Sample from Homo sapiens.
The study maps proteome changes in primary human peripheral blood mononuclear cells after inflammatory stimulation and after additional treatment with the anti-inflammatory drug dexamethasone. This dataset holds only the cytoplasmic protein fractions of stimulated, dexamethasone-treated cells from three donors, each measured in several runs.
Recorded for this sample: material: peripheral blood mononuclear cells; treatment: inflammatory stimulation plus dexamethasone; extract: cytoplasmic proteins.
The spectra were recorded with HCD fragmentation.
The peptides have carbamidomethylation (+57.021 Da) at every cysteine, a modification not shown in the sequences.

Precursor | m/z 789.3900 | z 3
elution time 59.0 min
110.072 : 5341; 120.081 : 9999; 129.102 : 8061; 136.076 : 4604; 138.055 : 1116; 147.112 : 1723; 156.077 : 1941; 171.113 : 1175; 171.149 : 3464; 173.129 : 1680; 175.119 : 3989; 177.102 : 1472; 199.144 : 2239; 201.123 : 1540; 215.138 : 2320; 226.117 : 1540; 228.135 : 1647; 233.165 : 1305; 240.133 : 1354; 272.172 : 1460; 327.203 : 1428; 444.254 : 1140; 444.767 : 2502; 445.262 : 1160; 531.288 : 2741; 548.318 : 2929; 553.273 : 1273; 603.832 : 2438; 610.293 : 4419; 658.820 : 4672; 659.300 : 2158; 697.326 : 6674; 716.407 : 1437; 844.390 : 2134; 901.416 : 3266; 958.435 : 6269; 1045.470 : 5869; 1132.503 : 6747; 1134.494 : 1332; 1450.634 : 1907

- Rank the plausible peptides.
  1. RISSSKGSLGGGFSSGGFSGGSFSR [confident, 99%]

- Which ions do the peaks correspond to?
  120.08 (imm(F)); 171.11 (LG internal); 173.13 (IS-CO internal); 175.12 (y(1)); 201.12 (IS internal); 228.14 (LGG internal); 444.25 (b(4)); 531.29 (b(5)); 553.27 (y(5)); 610.29 (y(6)); 697.33 (y(7)); 716.41 (b(7)); 844.39 (y(8)); 901.42 (y(9)); 958.44 (y(10)); 1045.47 (y(11)); 1132.50 (y(12)); 1450.63 (y(16))

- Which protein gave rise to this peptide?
  Keratin, type I cytoskeletal 10 (KRT10, P13645), residues 35 to 59.